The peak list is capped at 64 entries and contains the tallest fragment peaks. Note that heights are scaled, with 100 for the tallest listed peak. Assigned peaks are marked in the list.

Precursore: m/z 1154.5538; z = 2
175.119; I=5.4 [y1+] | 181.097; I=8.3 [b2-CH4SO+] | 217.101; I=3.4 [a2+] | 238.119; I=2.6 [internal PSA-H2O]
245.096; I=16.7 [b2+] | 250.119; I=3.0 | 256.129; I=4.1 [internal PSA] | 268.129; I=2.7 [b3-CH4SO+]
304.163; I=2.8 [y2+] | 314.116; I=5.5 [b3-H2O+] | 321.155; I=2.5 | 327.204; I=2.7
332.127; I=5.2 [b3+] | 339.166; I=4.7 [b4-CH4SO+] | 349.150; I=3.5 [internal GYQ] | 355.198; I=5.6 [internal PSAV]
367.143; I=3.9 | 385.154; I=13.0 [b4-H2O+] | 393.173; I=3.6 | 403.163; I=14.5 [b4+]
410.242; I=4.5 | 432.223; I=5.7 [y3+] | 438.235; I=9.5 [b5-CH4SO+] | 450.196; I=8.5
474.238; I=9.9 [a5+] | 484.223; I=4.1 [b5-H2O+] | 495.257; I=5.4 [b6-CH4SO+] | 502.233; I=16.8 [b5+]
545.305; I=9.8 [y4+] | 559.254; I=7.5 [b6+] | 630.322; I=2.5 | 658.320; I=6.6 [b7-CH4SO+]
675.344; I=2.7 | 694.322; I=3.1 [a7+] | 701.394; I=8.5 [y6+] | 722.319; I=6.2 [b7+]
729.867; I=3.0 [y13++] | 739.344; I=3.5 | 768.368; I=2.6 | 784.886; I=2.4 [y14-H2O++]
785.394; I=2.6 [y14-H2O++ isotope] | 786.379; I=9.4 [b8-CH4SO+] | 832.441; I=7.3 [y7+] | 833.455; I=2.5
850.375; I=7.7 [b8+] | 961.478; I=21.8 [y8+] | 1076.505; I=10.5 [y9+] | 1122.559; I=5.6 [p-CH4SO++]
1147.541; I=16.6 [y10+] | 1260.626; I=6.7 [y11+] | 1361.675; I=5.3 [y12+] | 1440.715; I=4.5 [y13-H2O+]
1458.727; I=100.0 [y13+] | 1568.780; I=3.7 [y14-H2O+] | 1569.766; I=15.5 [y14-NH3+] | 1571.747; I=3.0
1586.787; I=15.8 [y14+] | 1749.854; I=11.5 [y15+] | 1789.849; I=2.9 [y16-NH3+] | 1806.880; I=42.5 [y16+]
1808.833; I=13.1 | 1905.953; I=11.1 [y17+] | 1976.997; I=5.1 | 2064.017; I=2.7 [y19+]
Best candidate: M(ox)PSAVGYQPTLADEMGVLQER (confidence 99%)
Modifications: oxidation on M1; Calculated mass: 2307.0875 Da; Mass error: +2.4 ppm; Matched intensity: 89%; Bond coverage: 18 of 20; Organism: Frankia alni; Observed mass: 2307.093 Da; Residues whose order the peaks leave open: M1-P2, G16-V17

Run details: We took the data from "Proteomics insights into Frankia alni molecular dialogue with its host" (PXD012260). Source organism: Frankia alni ACN14a. Experimental condition: strain: ACN14a. The digestion used trypsin. Measurements were performed with Q Exactive as the instrument.